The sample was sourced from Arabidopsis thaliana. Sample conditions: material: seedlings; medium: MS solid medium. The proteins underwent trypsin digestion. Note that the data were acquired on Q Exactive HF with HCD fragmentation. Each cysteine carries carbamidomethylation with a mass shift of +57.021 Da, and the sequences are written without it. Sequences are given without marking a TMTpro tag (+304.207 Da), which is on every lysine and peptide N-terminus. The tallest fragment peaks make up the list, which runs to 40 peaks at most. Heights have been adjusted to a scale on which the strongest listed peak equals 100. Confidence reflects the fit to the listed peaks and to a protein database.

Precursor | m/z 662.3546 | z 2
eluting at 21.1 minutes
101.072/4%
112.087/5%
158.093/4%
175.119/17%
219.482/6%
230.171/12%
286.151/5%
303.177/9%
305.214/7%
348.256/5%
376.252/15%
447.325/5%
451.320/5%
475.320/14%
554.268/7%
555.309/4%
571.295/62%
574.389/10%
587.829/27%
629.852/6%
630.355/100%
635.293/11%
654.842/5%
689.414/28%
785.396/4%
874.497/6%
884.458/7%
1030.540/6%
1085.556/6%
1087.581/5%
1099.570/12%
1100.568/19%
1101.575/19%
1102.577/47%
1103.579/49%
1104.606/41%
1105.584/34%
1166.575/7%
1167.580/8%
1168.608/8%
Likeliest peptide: AVVDQGM(ox)QR, 99%
Formula: C48[13C]7H95N15[15N]2O18S
Precursor mass error: +0.7 ppm
Explained intensity: 49%
Cleavages seen: 7 of 8
From protein: Small ribosomal subunit protein uS11c (rps11, P56802)
Species: Arabidopsis thaliana
Stretches of unproven order: Q5-G6
Fragment matches: precursor-CH4SO²⁺ at 630.36, y(5)-CH4SO at 571.30, b(4) at 689.41, y(1) at 175.12, b(1) at 376.25, b(2) at 475.32, y(5) at 635.29, b(3) at 574.39, y(2) at 303.18, whole tag at 305.21, y(8)-CH4SO at 884.46, b(6) at 874.50, a(1) at 348.26, y(2)-NH3 at 286.15, a(2) at 447.33, R-NH3 immonium at 112.09, y(7)-CH4SO at 785.40, Q immonium at 101.07, y(1)-NH3 at 158.09